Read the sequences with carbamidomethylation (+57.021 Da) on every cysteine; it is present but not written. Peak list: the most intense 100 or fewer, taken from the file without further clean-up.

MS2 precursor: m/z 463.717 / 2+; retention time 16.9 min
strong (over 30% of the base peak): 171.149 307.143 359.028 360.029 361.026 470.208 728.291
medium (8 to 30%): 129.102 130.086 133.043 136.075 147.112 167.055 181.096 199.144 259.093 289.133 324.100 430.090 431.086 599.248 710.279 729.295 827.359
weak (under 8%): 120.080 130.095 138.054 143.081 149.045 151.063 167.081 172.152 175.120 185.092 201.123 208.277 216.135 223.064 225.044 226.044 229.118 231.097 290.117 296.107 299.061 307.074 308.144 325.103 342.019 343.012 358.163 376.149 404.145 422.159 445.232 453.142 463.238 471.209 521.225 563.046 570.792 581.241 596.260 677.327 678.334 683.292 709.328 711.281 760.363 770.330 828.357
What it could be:
- VVEEYCK | almost certain
PTMs: only the fixed ones
Monoisotopic mass: 925.4215 Da
Matched intensity: 63%
Cleavages seen: 6 of 6
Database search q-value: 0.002
Residues whose order the peaks leave open: none
Ion assignments:
- y1-H2O, 129.10
- y1-NH3, 130.09
- immonium C(cam), 133.04
- immonium Y, 136.08
- y1, 147.11
- a2, 171.15
- a2 isotope, 172.15
- b2, 199.14
- internal VE-CO, 201.12
- internal VE, 229.12
- internal EE-CO, 231.10
- internal EE, 259.09
- y2-H2O, 289.13
- y2-NH3, 290.12
- internal YC-CO, 296.11
- y2, 307.14
- y2 isotope, 308.14
- internal YC, 324.10
- internal YC isotope, 325.10
- internal VEE, 358.16
- internal EYC, 453.14
- y3, 470.21
- y3 isotope, 471.21
- internal VEEY, 521.23
- y4-H2O, 581.24
- y4, 599.25
- y5-H2O, 710.28
- y5-H2O isotope, 711.28
- y5, 728.29
- y5 isotope, 729.30
- y6, 827.36
- y6 isotope, 828.36

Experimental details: The proteins underwent trypsin digestion. Measured on Q Exactive HF (HCD).